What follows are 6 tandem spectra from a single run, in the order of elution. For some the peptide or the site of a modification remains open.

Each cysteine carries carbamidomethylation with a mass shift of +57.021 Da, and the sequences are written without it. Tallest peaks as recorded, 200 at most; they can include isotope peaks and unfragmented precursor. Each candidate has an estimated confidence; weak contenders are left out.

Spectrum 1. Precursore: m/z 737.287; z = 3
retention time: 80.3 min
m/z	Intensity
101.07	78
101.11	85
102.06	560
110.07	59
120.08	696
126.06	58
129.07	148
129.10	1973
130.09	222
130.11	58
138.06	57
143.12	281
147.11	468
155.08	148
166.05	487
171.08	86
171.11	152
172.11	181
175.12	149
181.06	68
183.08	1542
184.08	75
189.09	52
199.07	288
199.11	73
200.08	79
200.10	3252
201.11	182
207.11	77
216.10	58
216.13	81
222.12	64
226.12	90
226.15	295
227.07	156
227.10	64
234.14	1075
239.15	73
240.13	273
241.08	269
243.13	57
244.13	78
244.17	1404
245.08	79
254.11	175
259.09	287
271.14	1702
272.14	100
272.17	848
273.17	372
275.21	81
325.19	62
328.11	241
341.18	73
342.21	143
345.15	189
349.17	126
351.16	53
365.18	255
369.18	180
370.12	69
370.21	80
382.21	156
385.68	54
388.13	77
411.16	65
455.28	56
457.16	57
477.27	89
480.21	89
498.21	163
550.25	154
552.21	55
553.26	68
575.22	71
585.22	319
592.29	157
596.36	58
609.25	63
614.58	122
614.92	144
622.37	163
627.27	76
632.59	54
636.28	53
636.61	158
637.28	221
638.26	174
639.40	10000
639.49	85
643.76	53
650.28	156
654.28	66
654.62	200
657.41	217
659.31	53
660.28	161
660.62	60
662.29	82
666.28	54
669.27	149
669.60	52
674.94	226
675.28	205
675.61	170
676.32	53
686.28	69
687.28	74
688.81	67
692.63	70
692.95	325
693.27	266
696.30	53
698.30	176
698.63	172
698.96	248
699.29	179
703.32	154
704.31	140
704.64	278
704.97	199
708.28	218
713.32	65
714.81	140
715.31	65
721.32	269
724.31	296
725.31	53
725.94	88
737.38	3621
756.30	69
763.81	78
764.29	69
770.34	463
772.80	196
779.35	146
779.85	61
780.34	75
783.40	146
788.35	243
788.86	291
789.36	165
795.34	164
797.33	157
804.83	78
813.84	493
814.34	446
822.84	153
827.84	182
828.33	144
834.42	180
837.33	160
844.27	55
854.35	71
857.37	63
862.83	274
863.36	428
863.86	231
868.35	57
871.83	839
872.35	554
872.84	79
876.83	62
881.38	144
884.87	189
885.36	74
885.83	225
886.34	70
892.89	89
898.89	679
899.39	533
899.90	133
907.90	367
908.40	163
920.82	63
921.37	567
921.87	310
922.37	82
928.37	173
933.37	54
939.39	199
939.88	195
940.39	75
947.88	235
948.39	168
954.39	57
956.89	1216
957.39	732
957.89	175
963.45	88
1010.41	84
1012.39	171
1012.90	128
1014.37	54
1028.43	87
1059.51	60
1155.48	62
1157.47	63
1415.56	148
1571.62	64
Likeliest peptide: AQAVS(+79.97)EEEEEEEGKSSS(+79.97)PK (prob. 0.55) or AQAVS(+79.97)EEEEEEEGKS(+79.97)SSPK (prob. 0.25) or AQAVS(+79.97)EEEEEEEGKSS(+79.97)SPK (prob. 0.15)
Protein match: ATP-dependent RNA helicase DDX24 (DDX24, Q9GZR7) | Species: Homo sapiens
Peaks accounted for for the first candidate:
| m/z | ion |
|---|---|
| 101.07 | imm(Q) |
| 101.11 | imm(K) |
| 102.06 | imm(E) |
| 129.10 | y1-H2O+ |
| 130.09 | y1-NH3+ |
| 130.11 | y1-H2O+ isotope |
| 147.11 | y1+ |
| 172.11 | a2+ |
| 183.08 | b2-NH3+ |
| 184.08 | b2-NH3+ isotope |
| 200.10 | b2+ |
| 201.11 | b2+ isotope |
| 226.15 | y2-H2O+ |
| 244.13 | y5-H3PO4++ |
| 244.17 | y2+ |
| 254.11 | b3-NH3+ |
| 271.14 | b3+ |
| 272.14 | b3+ isotope |
| 342.21 | a4+ |
| 370.12 | int(EEE-H2O) |
| 370.21 | b4+ |
| 385.68 | y7++ |
| 388.13 | int(EEE) |
| 411.16 | y3+ |
| 585.22 | y5+ |
| 643.76 | y11++ |
| 696.30 | y6-NH3+ |
| 699.29 | y12-H2O++ |
| 708.28 | y12++ |
| 713.32 | y6+ |
| 763.81 | y13-H2O++ |
| 764.29 | y13-NH3++ |
| 770.34 | y7+ |
| 772.80 | y13++ |
| 828.33 | y14-H2O++ |
| 837.33 | y14++ |
| 871.83 | y15-H3PO4++ |
| 881.38 | y8-H2O+ |
| 920.82 | y15++ |
| 921.37 | y16-H3PO4++ |
| 921.87 | y16-H3PO4++ isotope |
| 922.37 | y16-H3PO4++ 2nd isotope |
| 956.89 | y17-H3PO4++ |
| 957.39 | y17-H3PO4++ isotope |
| 957.89 | y17-H3PO4++ 2nd isotope |
| 1010.41 | y9-H2O+ |
| 1028.43 | y9+ |
| 1059.51 | y10-H3PO4+ |
| 1157.47 | y10+ |
| 1415.56 | y12+ |

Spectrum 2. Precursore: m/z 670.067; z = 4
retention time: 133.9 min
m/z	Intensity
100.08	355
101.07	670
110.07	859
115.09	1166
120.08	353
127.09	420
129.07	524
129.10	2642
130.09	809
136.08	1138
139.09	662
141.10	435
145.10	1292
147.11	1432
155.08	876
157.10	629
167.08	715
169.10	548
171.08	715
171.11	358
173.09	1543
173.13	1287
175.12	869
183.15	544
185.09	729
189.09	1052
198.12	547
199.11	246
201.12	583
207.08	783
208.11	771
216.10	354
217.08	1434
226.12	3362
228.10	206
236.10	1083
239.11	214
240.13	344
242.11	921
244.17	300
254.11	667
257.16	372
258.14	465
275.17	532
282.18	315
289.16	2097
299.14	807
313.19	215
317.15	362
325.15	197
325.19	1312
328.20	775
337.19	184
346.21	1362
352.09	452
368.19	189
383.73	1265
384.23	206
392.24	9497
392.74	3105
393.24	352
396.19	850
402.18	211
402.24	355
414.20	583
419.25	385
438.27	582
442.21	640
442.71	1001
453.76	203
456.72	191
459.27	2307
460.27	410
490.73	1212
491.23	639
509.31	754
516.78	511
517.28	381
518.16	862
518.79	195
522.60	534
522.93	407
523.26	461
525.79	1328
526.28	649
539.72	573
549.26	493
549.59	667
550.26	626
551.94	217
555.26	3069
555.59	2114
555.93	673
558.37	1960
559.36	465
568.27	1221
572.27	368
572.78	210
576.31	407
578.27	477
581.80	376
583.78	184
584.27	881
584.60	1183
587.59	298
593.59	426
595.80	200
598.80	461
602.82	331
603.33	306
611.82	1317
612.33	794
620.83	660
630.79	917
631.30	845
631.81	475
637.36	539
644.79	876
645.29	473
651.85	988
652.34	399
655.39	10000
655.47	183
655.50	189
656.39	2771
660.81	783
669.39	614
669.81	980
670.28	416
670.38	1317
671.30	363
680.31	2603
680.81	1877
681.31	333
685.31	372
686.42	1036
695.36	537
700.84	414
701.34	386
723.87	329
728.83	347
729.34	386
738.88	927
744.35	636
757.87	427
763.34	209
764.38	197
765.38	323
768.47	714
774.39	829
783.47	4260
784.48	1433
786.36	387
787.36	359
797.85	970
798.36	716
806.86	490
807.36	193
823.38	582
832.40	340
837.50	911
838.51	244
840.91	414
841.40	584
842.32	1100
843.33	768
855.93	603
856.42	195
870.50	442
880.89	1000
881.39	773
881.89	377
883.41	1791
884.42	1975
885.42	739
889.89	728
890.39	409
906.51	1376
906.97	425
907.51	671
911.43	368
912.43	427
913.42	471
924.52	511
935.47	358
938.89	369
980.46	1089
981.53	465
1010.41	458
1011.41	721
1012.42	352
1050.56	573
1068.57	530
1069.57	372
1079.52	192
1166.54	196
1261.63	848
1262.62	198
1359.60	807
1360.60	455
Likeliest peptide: TDSQSVRHS(+79.97)PIAPSS(+79.97)PSPQVLAQK (prob. 0.30) or TDSQSVRHS(+79.97)PIAPS(+79.97)SPSPQVLAQK (prob. 0.20) or TDSQS(+79.97)VRHSPIAPSS(+79.97)PSPQVLAQK (prob. 0.10) or TDS(+79.97)QSVRHSPIAPSS(+79.97)PSPQVLAQK (prob. 0.10)
Peaks accounted for for the first candidate:
| m/z | ion |
|---|---|
| 101.07 | imm(Q) |
| 110.07 | imm(H) |
| 129.10 | y1-H2O+ |
| 130.09 | y1-NH3+ |
| 147.11 | y1+ |
| 189.09 | a2+ |
| 217.08 | b2+ |
| 257.16 | y2-H2O+ |
| 258.14 | y2-NH3+ |
| 275.17 | y2+ |
| 282.18 | int(PIA) |
| 313.19 | int(LAQ) |
| 325.19 | int(PQV) |
| 328.20 | y3-H2O+ |
| 346.21 | y3+ |
| 352.09 | int(PSS(+79.97)) |
| 383.73 | y7-NH3++ |
| 384.23 | y7-NH3++ isotope |
| 392.24 | y7++ |
| 392.74 | y7++ isotope |
| 393.24 | y7++ 2nd isotope |
| 438.27 | int(PQVL) |
| 490.73 | b9-H3PO4++ |
| 491.23 | b9-H3PO4++ isotope |
| 509.31 | int(PQVLA) |
| 518.79 | y10-H3PO4++ |
| 539.72 | b9++ |
| 595.80 | b11-H3PO4++ |
| 644.79 | b11++ |
| 680.31 | b12++ |
| 680.81 | b12++ isotope |
| 681.31 | b12++ 2nd isotope |
| 686.42 | y6+ |
| 728.83 | b13++ |
| 729.34 | b13++ isotope |
| 763.34 | b14-H2O++ |
| 783.47 | y7+ |
| 784.48 | y7+ isotope |
| 806.86 | b15-H3PO4++ |
| 807.36 | b15-H3PO4++ isotope |
| 870.50 | y8+ |
| 911.43 | b8+ |
| 912.43 | b8+ isotope |
| 913.42 | b8+ 2nd isotope |
| 938.89 | b17-H2O++ |
| 980.46 | b9-H3PO4+ |
| 1261.63 | b12-H3PO4+ |
| 1359.60 | b12+ |
| 1360.60 | b12+ isotope |

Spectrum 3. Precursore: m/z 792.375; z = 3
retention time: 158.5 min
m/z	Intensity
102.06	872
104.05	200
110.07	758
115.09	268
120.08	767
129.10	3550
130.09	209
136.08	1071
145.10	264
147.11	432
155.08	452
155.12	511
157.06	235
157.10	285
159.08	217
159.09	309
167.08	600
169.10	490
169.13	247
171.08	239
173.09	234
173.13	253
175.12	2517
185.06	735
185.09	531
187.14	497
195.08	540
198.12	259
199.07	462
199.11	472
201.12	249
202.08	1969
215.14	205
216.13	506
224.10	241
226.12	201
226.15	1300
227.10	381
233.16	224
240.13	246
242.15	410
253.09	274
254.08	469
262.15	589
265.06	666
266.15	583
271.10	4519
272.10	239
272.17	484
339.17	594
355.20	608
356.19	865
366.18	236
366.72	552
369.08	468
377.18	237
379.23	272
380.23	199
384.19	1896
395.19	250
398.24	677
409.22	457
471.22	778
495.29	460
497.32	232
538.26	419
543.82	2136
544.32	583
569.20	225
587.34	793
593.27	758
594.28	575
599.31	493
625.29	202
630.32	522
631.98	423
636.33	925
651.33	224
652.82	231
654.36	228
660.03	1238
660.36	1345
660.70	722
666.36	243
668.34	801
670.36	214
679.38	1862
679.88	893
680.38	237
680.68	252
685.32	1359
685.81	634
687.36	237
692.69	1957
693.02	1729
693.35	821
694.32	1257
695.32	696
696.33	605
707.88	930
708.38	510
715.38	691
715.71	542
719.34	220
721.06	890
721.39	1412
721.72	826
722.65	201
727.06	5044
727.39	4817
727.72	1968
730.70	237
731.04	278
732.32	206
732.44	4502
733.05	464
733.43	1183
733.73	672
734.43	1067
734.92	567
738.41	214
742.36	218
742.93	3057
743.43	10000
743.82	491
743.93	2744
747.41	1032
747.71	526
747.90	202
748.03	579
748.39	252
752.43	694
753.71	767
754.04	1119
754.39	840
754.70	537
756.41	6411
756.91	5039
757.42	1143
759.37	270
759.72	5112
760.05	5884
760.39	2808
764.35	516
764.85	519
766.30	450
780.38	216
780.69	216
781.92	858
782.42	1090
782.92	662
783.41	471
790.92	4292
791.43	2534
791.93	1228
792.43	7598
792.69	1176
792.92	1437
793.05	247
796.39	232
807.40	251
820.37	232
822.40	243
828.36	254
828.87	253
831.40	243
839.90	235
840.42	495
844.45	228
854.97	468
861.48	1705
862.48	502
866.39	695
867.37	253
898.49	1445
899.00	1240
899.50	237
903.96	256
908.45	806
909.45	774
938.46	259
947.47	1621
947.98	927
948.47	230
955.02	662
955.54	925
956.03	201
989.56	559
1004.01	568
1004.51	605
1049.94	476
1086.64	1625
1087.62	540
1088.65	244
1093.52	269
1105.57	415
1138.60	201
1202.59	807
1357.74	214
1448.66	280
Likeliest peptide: SNS(+79.97)ISKS(+79.97)PGPSSPKEPLLFSR (prob. 0.98)
Elemental formula: C97H161N27O38P2 | Calculated monoisotopic mass: 2374.0971 Da | Protein match: LIM domain kinase 2 (LIMK2, P53671) | Species: Homo sapiens | Residues whose order the peaks leave open: S1-N2, K6-S7, P10-S11, P16-L18
Peaks accounted for:
| m/z | ion |
|---|---|
| 102.06 | imm(E) |
| 120.08 | imm(F) |
| 155.08 | int(PG) |
| 157.10 | int(PS-CO) |
| 167.08 | int(PS-H2O) |
| 173.13 | int(IS-CO) |
| 175.12 | y1+ |
| 185.06 | b2-NH3+ |
| 185.09 | int(PS) |
| 198.12 | int(SK-H2O) |
| 199.11 | int(EP-CO) |
| 201.12 | int(IS) |
| 202.08 | b2+ |
| 216.13 | int(SK) |
| 226.15 | int(PK) |
| 227.10 | int(EP) |
| 262.15 | y2+ |
| 265.06 | int(S(+79.97)P) |
| 271.10 | b3-H3PO4+ |
| 272.10 | b3-H3PO4+ isotope |
| 339.17 | int(PGPS) |
| 355.20 | int(PKE) |
| 366.72 | y6++ |
| 369.08 | b3+ |
| 384.19 | b4-H3PO4+ |
| 409.22 | y3+ |
| 471.22 | b5-H3PO4+ |
| 495.29 | y8++ |
| 543.82 | y9++ |
| 544.32 | y9++ isotope |
| 569.20 | b5+ |
| 587.34 | y10++ |
| 599.31 | b6-H3PO4+ |
| 679.38 | y12++ |
| 679.88 | y12++ isotope |
| 680.38 | y12++ 2nd isotope |
| 707.88 | y13++ |
| 708.38 | y13++ isotope |
| 732.44 | y6+ |
| 747.41 | y14-H2O++ |
| 747.90 | y14-NH3++ |
| 756.41 | y14++ |
| 756.91 | y14++ isotope |
| 757.42 | y14++ 2nd isotope |
| 759.72 | precursor-H3PO4+++ |
| 760.05 | precursor-H3PO4+++ isotope |
| 760.39 | precursor-H3PO4+++ 2nd isotope |
| 831.40 | y15-NH3++ |
| 844.45 | y7-NH3+ |
| 854.97 | y16-H3PO4++ |
| 861.48 | y7+ |
| 898.49 | y17-H3PO4++ |
| 899.00 | y17-H3PO4++ isotope |
| 899.50 | y17-H3PO4++ 2nd isotope |
| 903.96 | y16++ |
| 938.46 | y17-H2O++ |
| 947.47 | y17++ |
| 947.98 | y17++ isotope |
| 955.02 | y18-H3PO4++ |
| 1004.01 | y18++ |
| 1004.51 | y18++ isotope |
| 1357.74 | y12+ |

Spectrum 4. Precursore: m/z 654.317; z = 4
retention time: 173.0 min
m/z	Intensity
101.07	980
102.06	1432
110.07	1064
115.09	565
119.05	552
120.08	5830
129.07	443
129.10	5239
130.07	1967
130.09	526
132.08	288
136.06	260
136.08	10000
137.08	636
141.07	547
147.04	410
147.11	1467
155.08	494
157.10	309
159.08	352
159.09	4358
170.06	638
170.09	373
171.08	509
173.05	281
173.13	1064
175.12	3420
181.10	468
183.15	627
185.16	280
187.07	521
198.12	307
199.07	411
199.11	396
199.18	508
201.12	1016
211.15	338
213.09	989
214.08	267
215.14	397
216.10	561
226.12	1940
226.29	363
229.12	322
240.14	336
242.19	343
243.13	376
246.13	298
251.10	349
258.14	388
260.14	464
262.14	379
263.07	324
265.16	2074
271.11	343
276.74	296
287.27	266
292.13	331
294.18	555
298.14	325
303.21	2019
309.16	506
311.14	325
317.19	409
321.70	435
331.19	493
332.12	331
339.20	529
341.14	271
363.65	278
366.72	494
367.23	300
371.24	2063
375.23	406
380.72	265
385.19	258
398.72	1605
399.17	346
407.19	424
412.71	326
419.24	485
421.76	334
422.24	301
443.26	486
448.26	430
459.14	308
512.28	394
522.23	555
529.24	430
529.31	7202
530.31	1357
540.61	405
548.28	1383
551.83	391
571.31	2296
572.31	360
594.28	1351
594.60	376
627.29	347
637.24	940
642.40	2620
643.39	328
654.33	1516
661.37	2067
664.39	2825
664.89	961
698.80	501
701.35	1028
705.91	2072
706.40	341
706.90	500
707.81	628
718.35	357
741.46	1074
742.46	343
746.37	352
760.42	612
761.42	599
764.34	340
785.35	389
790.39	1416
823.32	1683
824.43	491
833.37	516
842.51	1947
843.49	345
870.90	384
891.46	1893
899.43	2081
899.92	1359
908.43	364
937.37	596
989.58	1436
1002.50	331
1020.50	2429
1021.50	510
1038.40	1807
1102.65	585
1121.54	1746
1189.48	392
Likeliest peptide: KIEEAM(+15.99)DGSET(+79.97)PQLFTVLPEKR (prob. 0.95)
Elemental formula: C110H181N28O41PS | Calculated monoisotopic mass: 2613.2397 Da | Protein match: Splicing factor 3B subunit 2 (SF3B2, Q13435) | Species: Homo sapiens | Residues whose order the peaks leave open: K1-I2, E3-A5, G8-T11, P12-Q13, P19-E20
Peaks accounted for:
| m/z | ion |
|---|---|
| 101.07 | imm(Q) |
| 102.06 | imm(E) |
| 120.08 | imm(F) |
| 175.12 | y1+ |
| 242.19 | b2+ |
| 265.16 | y4++ |
| 303.21 | y2+ |
| 321.70 | y5++ |
| 339.20 | int(PQL) |
| 371.24 | y6++ |
| 421.76 | y7++ |
| 443.26 | y11+++ |
| 512.28 | y4-NH3+ |
| 529.31 | y4+ |
| 530.31 | y4+ isotope |
| 551.83 | y9++ |
| 571.31 | b5+ |
| 572.31 | b5+ isotope |
| 642.40 | y5+ |
| 643.39 | y5+ isotope |
| 664.39 | y11++ |
| 664.89 | y11++ isotope |
| 705.91 | y12-H3PO4++ |
| 707.81 | b13-H3PO4++ |
| 718.35 | b6+ |
| 741.46 | y6+ |
| 742.46 | y6+ isotope |
| 764.34 | b14-H3PO4++ |
| 833.37 | b7+ |
| 842.51 | y7+ |
| 989.58 | y8+ |
| 1102.65 | y9+ |

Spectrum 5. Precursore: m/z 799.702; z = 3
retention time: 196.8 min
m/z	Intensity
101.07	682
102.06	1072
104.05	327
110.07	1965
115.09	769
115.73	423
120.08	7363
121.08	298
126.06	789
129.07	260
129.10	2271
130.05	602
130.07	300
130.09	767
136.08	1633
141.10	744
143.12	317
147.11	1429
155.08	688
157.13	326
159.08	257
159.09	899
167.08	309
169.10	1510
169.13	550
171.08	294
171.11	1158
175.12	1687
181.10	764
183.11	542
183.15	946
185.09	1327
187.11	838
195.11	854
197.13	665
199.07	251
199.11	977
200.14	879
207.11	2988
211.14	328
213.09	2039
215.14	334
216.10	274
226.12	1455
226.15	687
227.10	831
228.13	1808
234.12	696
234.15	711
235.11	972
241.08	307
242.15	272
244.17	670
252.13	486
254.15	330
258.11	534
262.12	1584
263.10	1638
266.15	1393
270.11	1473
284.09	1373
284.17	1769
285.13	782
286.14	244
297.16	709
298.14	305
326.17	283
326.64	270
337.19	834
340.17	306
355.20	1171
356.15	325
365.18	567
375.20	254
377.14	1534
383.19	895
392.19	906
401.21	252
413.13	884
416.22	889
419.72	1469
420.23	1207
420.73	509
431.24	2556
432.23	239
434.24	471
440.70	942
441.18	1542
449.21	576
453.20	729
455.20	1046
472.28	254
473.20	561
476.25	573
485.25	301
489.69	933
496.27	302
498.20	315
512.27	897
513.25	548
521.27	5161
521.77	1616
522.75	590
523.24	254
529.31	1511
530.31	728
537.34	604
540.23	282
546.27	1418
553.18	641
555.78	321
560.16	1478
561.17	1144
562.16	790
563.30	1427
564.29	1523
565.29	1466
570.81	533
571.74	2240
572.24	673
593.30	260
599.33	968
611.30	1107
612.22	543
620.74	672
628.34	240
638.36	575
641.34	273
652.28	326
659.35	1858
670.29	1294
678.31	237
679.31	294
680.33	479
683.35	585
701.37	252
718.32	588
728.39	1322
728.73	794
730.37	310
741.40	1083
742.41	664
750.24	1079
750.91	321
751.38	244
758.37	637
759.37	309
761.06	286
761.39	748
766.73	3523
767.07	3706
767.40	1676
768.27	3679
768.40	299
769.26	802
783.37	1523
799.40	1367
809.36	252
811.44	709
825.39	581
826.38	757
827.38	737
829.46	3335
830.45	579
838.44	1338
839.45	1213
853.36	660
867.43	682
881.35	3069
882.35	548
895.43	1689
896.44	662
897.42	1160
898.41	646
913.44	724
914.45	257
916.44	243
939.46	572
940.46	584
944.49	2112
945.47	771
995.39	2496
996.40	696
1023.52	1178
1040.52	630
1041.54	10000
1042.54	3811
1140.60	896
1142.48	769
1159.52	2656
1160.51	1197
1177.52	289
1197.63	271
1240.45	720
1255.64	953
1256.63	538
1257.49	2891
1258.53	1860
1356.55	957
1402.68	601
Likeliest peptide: RGGS(+79.97)DTNLNFDVPDGILDFHK (prob. 0.90) or RGGSDT(+79.97)NLNFDVPDGILDFHK (prob. 0.10)
Elemental formula: C101H154N29O37P | Calculated monoisotopic mass: 2396.0798 Da | Protein match: Transmembrane and coiled-coil domain protein 3 (TMCC3, Q9ULS5) | Species: Homo sapiens | Residues whose order the peaks leave open: R1-D5, T6-N7, G15-I16
Peaks accounted for for the first candidate:
| m/z | ion |
|---|---|
| 110.07 | imm(H) |
| 120.08 | imm(F) |
| 121.08 | imm(F) isotope |
| 129.10 | y1-H2O+ |
| 130.09 | y1-NH3+ |
| 143.12 | int(GI-CO) |
| 147.11 | y1+ |
| 169.13 | int(VP-CO) |
| 171.11 | int(GI) |
| 185.09 | int(PD-CO) |
| 197.13 | int(VP) |
| 200.14 | int(NL-CO) |
| 213.09 | int(PD) |
| 216.10 | int(TN) |
| 228.13 | int(NL) |
| 234.12 | int(NF-CO) |
| 235.11 | int(FD-CO) |
| 262.12 | int(NF) |
| 263.10 | int(FD) |
| 270.11 | int(PDG) |
| 284.17 | y2+ |
| 285.13 | int(FH) |
| 286.14 | int(DGI) |
| 340.17 | b4-H3PO4+ |
| 375.20 | int(LNF) |
| 377.14 | int(NFD) |
| 383.19 | int(PDGI) |
| 392.19 | b8-H3PO4++ |
| 431.24 | y3+ |
| 441.18 | b8++ |
| 449.21 | b9-H3PO4++ |
| 455.20 | b5-H3PO4+ |
| 489.69 | b9-NH3++ |
| 496.27 | int(PDGIL) |
| 498.20 | b9++ |
| 512.27 | y9-H2O++ |
| 513.25 | int(LDFH) |
| 521.27 | y9++ |
| 521.77 | y9++ isotope |
| 522.75 | b10-H3PO4++ |
| 523.24 | b10-H3PO4++ isotope |
| 546.27 | y4+ |
| 553.18 | b5+ |
| 570.81 | y10++ |
| 571.74 | b10++ |
| 572.24 | b10++ isotope |
| 611.30 | int(PDGILD) |
| 620.74 | b11-NH3++ |
| 641.34 | y5-H2O+ |
| 659.35 | y5+ |
| 670.29 | b7-H3PO4+ |
| 678.31 | b13-H3PO4++ |
| 718.32 | b13-H2O++ |
| 750.24 | b7-H2O+ |
| 768.27 | b7+ |
| 769.26 | b7+ isotope |
| 783.37 | b8-H3PO4+ |
| 811.44 | y7-H2O+ |
| 829.46 | y7+ |
| 853.36 | a8+ |
| 881.35 | b8+ |
| 882.35 | b8+ isotope |
| 897.42 | b9-H3PO4+ |
| 944.49 | y8+ |
| 995.39 | b9+ |
| 996.40 | b9+ isotope |
| 1023.52 | y9-H2O+ |
| 1041.54 | y9+ |
| 1042.54 | y9+ isotope |
| 1140.60 | y10+ |
| 1142.48 | b10+ |
| 1159.52 | b11-H3PO4+ |
| 1240.45 | b11-NH3+ |
| 1255.64 | y11+ |
| 1257.49 | b11+ |
| 1356.55 | b12+ |
| 1402.68 | y12+ |

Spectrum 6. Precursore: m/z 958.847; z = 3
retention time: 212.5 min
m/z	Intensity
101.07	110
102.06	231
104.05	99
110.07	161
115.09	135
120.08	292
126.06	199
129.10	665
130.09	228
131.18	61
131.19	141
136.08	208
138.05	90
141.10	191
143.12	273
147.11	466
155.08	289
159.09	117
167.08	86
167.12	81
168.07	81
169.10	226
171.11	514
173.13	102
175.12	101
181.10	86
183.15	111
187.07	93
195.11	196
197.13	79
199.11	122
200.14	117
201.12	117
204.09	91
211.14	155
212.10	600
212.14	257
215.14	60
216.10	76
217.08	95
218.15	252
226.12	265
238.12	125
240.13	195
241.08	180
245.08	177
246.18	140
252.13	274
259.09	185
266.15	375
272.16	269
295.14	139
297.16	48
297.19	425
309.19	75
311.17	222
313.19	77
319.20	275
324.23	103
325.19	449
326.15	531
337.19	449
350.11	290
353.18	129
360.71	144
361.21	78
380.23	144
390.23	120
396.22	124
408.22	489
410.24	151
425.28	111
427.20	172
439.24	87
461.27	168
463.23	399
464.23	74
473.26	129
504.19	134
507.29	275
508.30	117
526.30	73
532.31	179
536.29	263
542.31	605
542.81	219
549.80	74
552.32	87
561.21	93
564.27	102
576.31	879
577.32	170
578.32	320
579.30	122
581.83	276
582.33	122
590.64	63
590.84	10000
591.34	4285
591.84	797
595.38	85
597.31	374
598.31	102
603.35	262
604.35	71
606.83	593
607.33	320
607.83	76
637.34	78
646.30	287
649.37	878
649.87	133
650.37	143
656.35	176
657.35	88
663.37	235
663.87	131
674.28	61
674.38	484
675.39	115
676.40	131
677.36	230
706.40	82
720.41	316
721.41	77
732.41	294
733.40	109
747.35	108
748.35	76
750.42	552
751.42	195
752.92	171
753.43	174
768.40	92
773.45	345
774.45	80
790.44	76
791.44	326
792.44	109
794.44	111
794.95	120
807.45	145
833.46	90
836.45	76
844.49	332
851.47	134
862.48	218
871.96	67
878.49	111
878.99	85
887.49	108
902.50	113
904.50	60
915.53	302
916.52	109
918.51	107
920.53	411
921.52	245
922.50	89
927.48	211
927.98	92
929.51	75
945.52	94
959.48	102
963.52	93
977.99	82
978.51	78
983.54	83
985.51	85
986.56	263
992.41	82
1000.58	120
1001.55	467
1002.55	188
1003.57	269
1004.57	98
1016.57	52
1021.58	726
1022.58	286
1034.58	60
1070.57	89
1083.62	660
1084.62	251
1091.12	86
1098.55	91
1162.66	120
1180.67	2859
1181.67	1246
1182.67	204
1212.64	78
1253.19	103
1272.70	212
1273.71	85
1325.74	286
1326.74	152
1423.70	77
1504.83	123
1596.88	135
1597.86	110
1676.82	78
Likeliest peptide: AVTPPMPLLTPAT(+79.97)PGGLPPAAAVAAAAATAK (prob. 0.98)
Elemental formula: C127H213N32O39PS | Calculated monoisotopic mass: 2873.5126 Da | Protein match: Poly(U)-binding-splicing factor PUF60 (PUF60, Q9UHX1) | Species: Homo sapiens | Residues whose order the peaks leave open: A1-V2, P4-M6, P7-L8, P11-T13, P14-L17
Peaks accounted for:
| m/z | ion |
|---|---|
| 104.05 | imm(M) |
| 129.10 | y1-H2O+ |
| 130.09 | y1-NH3+ |
| 141.10 | int(PA-CO) |
| 143.12 | a2+ |
| 147.11 | y1+ |
| 155.08 | int(PG) |
| 167.12 | int(PP-CO) |
| 169.10 | int(PA) |
| 171.11 | b2+ |
| 181.10 | int(TP-H2O) |
| 183.15 | int(PL-CO) |
| 195.11 | int(PP) |
| 197.13 | int(LT-H2O) |
| 199.11 | int(TP) |
| 200.14 | y2-H2O+ |
| 201.12 | y2-NH3+ |
| 211.14 | int(PL) |
| 212.10 | int(PGG) |
| 215.14 | int(LT) |
| 218.15 | y2+ |
| 240.13 | int(PAA) |
| 266.15 | int(PPA) |
| 272.16 | b3+ |
| 311.17 | int(PAAA) |
| 313.19 | int(AAAV) |
| 319.20 | y3+ |
| 324.23 | int(PLL) |
| 325.19 | int(PGGL) |
| 326.15 | int(PPM) |
| 337.19 | int(PPAA) |
| 350.11 | int(PAT(+79.97)) |
| 390.23 | y4+ |
| 408.22 | int(PPAAA) |
| 410.24 | int(PAAAV) |
| 425.28 | int(PLLT) |
| 427.20 | int(TPPM) |
| 439.24 | int(PMPL) |
| 461.27 | y5+ |
| 504.19 | int(PAT(+79.97)PG) |
| 507.29 | int(PPAAAV) |
| 508.30 | int(PPAAAV) isotope |
| 532.31 | y6+ |
| 536.29 | int(PPMPL) |
| 542.31 | y13++ |
| 542.81 | y13++ isotope |
| 561.21 | int(PAT(+79.97)PGG) |
| 579.30 | b6-H2O+ |
| 581.83 | y14-H2O++ |
| 582.33 | y14-H2O++ isotope |
| 590.84 | y14++ |
| 591.34 | y14++ isotope |
| 591.84 | y14++ 2nd isotope |
| 597.31 | b6+ |
| 598.31 | b6+ isotope |
| 603.35 | y7+ |
| 604.35 | y7+ isotope |
| 649.37 | int(PPMPLL) |
| 650.37 | int(PPMPLL) isotope |
| 674.38 | y8+ |
| 675.39 | y8+ isotope |
| 752.92 | y18++ |
| 753.43 | y18++ isotope |
| 773.45 | y9+ |
| 774.45 | y9+ isotope |
| 794.44 | y19-H3PO4++ |
| 794.95 | y19-H3PO4++ isotope |
| 807.45 | b8+ |
| 844.49 | y10+ |
| 878.49 | y21-H3PO4++ |
| 878.99 | y21-H3PO4++ isotope |
| 915.53 | y11+ |
| 916.52 | y11+ isotope |
| 920.53 | b9+ |
| 927.48 | y21++ |
| 927.98 | y21++ isotope |
| 986.56 | y12+ |
| 1003.57 | b10-H2O+ |
| 1004.57 | b10-H2O+ isotope |
| 1021.58 | b10+ |
| 1022.58 | b10+ isotope |
| 1083.62 | y13+ |
| 1084.62 | y13+ isotope |
| 1162.66 | y14-H2O+ |
| 1180.67 | y14+ |
| 1181.67 | y14+ isotope |
| 1182.67 | y14+ 2nd isotope |
| 1253.19 | y28-H3PO4++ |
| 1272.70 | b13-H3PO4+ |
| 1273.71 | b13-H3PO4+ isotope |
| 1596.88 | b17-H3PO4+ |

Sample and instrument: Sample origin: Homo sapiens. Recorded for this sample: health: multiple myeloma; strain: MM.1S; extract: phosphopeptide enrichment (Fe3+-IMAC). The enzyme used for digestion was trypsin. Note that the data were acquired on Q Exactive Plus with HCD fragmentation.